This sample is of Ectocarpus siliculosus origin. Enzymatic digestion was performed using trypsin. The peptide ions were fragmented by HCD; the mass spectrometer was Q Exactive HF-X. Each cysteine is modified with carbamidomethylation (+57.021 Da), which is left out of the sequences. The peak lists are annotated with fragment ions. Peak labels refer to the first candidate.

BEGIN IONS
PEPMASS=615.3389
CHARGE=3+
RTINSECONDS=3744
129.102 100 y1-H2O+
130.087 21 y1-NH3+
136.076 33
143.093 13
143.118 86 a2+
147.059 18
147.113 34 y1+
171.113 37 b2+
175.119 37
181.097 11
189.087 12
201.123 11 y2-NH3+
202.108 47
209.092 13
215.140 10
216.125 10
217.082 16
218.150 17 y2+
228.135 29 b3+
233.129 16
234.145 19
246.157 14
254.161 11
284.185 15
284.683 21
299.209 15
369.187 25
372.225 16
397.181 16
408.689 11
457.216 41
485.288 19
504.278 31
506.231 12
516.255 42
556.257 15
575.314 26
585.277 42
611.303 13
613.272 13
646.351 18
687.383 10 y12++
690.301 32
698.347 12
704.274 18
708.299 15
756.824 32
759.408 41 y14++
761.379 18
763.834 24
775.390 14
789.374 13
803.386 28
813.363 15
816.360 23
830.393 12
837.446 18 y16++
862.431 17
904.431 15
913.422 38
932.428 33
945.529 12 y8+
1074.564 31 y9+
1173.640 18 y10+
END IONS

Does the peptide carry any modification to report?
No, none.

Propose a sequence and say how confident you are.
GLGVGSSLVEEDKLELAK - 0.99

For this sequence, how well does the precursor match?
Using the theoretical m/z of 615.3386, one obtains an error of +0.5 ppm.

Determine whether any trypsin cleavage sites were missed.
1 skipped, after K13.